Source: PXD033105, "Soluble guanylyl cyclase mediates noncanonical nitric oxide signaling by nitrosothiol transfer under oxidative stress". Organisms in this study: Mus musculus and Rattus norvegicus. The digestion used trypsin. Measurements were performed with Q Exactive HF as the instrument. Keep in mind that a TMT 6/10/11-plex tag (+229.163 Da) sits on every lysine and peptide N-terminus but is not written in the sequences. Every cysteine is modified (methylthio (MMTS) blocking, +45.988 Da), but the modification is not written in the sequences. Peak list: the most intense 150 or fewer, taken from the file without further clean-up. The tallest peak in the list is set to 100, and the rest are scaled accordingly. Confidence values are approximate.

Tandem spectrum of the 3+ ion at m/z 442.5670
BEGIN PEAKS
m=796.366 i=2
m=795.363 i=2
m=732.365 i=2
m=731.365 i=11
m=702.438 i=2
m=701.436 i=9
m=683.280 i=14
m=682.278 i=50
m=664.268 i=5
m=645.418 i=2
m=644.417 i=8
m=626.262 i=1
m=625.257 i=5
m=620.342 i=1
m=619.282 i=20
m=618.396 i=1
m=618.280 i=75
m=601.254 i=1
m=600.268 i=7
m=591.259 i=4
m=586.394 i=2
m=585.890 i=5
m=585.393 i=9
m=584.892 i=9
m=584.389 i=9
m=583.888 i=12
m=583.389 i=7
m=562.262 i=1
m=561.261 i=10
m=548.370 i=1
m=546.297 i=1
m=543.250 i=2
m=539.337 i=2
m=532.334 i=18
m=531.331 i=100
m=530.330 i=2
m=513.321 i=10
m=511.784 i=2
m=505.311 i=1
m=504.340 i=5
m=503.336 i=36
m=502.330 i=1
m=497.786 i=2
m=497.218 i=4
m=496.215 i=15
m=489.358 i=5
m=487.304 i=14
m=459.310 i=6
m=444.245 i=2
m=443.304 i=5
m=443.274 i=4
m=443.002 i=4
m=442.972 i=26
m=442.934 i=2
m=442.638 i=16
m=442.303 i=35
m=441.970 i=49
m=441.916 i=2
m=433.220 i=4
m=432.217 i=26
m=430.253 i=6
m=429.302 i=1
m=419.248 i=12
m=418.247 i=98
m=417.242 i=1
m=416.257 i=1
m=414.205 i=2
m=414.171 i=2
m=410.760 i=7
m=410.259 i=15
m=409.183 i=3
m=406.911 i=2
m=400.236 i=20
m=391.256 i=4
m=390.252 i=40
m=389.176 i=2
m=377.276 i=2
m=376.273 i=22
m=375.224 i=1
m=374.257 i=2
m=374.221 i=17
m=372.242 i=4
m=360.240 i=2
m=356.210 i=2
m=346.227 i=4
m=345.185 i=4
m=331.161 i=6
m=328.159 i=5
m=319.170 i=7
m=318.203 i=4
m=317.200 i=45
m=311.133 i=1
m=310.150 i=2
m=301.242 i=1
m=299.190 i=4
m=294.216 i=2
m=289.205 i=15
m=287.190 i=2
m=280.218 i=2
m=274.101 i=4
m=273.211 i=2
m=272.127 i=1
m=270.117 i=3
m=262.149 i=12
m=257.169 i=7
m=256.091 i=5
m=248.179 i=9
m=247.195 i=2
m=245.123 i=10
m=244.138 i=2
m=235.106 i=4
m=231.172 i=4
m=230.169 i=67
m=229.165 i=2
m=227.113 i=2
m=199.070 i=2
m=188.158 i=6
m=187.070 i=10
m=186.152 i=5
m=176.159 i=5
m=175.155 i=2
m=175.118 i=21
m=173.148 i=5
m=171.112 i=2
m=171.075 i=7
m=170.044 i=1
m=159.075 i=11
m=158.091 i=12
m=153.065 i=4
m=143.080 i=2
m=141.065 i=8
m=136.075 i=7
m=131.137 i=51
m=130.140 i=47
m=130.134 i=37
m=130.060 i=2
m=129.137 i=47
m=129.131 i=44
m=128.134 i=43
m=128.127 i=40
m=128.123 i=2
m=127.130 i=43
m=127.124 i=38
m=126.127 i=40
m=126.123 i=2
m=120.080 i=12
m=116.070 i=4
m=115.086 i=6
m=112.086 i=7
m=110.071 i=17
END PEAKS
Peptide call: STIIGESM[Oxidation]SR 0.99
Elemental formula: C51[13C]4H97N14[15N]O20S; Monoisotopic mass: 1324.6860 Da; Precursor mass error: -5.1 ppm; Intensity explained: 72%
Ion assignments: 112.086 -> immonium R-17, 126.123 -> tag reporter, 126.127 -> tag reporter, 127.124 -> tag reporter, 127.130 -> tag reporter, 128.123 -> tag reporter, 128.127 -> tag reporter, 128.134 -> tag reporter, 129.131 -> tag reporter, 129.137 -> tag reporter, 130.134 -> tag reporter, 130.140 -> tag reporter, 131.137 -> tag reporter, 158.091 -> y1-17, 159.075 -> int(GE-28), 171.112 -> int(IG), 175.118 -> y1, 187.070 -> int(GE), 230.169 -> intact tag, 231.172 -> intact tag M+1, 244.138 -> y2-18, 245.123 -> y2-17, 256.091 -> int(GES-18), 262.149 -> y2, 274.101 -> int(GES), 289.205 -> a1, 317.200 -> b1, 318.203 -> b1 M+1, 345.185 -> y3-64, 389.176 -> y7-18^2, 390.252 -> a2, 391.256 -> a2 M+1, 400.236 -> b2-18, 409.183 -> y3, 418.247 -> b2, 419.248 -> b2 M+1, 432.217 -> y4-64, 433.220 -> y4-64 M+1, 496.215 -> y4, 497.218 -> y4 M+1, 503.336 -> a3, 504.340 -> a3 M+1, 513.321 -> b3-18, 531.331 -> b3, 532.334 -> b3 M+1, 561.261 -> y5-64, 562.262 -> y5-64 M+1, 618.280 -> y6-64, 619.282 -> y6-64 M+1, 625.257 -> y5, 626.262 -> y5 M+1, 644.417 -> b4, 645.418 -> b4 M+1, 664.268 -> y6-18, 682.278 -> y6, 683.280 -> y6 M+1, 701.436 -> b5, 702.438 -> b5 M+1, 731.365 -> y7-64, 732.365 -> y7-64 M+1, 795.363 -> y7, 796.366 -> y7 M+1